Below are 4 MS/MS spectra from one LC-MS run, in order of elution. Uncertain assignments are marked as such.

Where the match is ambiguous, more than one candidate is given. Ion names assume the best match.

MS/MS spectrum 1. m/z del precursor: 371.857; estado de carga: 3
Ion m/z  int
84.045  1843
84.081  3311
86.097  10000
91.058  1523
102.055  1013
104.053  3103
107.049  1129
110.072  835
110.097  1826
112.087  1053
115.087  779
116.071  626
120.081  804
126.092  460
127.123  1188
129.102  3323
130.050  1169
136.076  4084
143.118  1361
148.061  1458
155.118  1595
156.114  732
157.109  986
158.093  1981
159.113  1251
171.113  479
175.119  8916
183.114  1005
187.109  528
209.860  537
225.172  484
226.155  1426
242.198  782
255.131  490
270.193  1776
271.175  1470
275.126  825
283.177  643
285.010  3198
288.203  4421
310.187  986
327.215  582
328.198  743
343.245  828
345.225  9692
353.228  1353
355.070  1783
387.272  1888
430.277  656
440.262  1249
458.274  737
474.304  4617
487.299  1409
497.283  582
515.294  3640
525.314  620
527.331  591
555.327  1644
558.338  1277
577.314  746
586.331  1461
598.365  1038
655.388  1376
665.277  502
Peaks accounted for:
| m/z | ion |
|---|---|
| 175.119 | y1+ +R |
| 288.203 | y2+ +L |
| 157.109 | y1-H2O+ |
| 158.093 | y1-NH3+ |
| 270.193 | y2-H2O+ |
| 271.175 | y2-NH3+ |
| 102.055 | a1+ |
| 84.045 | imm. E-H2O |
| 86.097 | imm. L/I |
| 112.087 | imm. R-NH3 |
Candidates, best first:
  EEGIGPENLR	uncertain

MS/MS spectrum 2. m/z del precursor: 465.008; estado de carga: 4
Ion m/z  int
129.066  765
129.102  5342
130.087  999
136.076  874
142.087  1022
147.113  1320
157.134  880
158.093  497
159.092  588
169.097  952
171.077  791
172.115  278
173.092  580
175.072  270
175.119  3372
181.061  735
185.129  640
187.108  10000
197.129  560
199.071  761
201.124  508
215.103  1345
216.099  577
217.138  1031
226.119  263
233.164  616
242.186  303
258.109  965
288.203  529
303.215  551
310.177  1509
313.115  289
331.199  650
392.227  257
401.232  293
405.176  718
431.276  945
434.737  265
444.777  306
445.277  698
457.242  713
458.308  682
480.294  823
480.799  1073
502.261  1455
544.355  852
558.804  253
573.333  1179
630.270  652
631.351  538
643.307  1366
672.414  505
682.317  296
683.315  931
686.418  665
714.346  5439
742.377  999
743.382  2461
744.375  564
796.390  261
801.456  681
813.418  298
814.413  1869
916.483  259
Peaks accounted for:
| m/z | ion |
|---|---|
| 175.119 | y1+ +R |
| 303.215 | y2+ +K |
| 431.276 | y3+ +Q |
| 544.355 | y4+ +L |
| 672.414 | y5+ +Q |
| 801.456 | y6+ +E |
| 401.232 | y6++ |
| 916.483 | y7+ +D |
| 502.261 | y8++ +S |
| 558.804 | y9++ +L |
| 242.186 | b2+ +LK |
| 158.093 | y1-NH3+ |
| 392.227 | y6-H2O++ |
Candidates, best first:
  LKEELQLSDEQLQKR	probable
PTMs: none
Theoretical neutral mass: 1856.0003 Da
Bond coverage: 10 of 14
Residues the ladder does not order: L1-K2, E3-Q6

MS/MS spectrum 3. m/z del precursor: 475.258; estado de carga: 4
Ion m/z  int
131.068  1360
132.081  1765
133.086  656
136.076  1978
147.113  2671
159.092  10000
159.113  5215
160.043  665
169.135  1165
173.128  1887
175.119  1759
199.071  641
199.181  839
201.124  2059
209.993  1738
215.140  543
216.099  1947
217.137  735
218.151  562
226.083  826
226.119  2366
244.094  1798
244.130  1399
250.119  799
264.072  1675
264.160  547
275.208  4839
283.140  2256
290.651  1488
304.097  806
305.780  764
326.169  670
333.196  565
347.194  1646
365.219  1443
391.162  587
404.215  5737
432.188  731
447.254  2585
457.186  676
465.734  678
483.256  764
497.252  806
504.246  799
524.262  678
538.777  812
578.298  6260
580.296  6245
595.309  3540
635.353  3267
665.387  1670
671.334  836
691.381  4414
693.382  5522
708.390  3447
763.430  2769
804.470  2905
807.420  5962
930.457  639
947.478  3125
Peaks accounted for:
| m/z | ion |
|---|---|
| 147.113 | y1+ +K |
| 275.208 | y2+ +K |
| 447.254 | y4+ +GD |
| 578.298 | y5+ +M |
| 691.381 | y6+ +I |
| 804.470 | y7+ +L |
| 580.296 | b6+ |
| 290.651 | b6++ |
| 693.382 | b7+ +I |
| 347.194 | b7++ |
| 807.420 | b8+ +N |
| 404.215 | b8++ |
| 497.252 | b9++ +W |
| 538.777 | b10-H2O++ |
| 665.387 | a7+ |
| 215.140 | internal-TL |
| 216.099 | internal-GAS |
| 244.130 | internal-DK |
| 304.097 | internal-MGD |
| 159.092 | imm. W |
Candidates, best first:
  HRGASAINWTLIMGDKK	secure
PTMs: none
Theoretical neutral mass: 1896.9992 Da
Bond coverage: 10 of 16
Residues the ladder does not order: H1-A6, G14-D15

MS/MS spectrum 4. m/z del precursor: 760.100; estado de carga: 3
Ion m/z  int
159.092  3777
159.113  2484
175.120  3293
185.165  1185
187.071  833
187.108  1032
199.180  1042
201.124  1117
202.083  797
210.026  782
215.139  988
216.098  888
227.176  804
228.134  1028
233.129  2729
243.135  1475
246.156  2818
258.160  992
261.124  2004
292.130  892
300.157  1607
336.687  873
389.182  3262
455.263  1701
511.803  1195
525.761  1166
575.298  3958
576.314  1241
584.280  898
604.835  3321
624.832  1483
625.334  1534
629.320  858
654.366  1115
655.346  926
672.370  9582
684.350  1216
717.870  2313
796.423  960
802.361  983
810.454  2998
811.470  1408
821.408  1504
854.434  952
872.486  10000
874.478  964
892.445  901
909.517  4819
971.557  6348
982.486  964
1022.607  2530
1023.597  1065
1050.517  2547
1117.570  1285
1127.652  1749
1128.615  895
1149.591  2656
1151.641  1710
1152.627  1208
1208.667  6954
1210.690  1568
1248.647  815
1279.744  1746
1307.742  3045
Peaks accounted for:
| m/z | ion |
|---|---|
| 175.120 | y1+ +R |
| 246.156 | y2+ +A |
| 672.370 | y6+ |
| 336.687 | y6++ |
| 872.486 | y8+ +LS |
| 971.557 | y9+ +V |
| 1127.652 | y11+ +GV |
| 227.176 | b2+ +LL |
| 810.454 | b7+ |
| 909.517 | b8+ +V |
| 455.263 | b8++ |
| 1022.607 | b9+ +L |
| 511.803 | b9++ |
| 1151.641 | b10+ +E |
| 1208.667 | b11+ +G |
| 604.835 | b11++ |
| 1307.742 | b12+ +V |
| 654.366 | b12++ |
| 655.346 | y6-NH3+ |
| 199.180 | a2+ |
| 1279.744 | a12+ |
| 187.071 | internal-EG |
| 201.124 | internal-LS |
| 215.139 | internal-LE-CO |
| 243.135 | internal-LE |
| 300.157 | internal-LEG |
Candidates, best first:
  LLSRPQDVLEGVVLSPSLEAR	secure
PTMs: none
Theoretical neutral mass: 2277.2692 Da
Bond coverage: 11 of 20
Residues the ladder does not order: S3-D7, L14-S15, P16-E19

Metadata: The protein sample was treated with trypsin for digestion. The instrument was Q Exactive.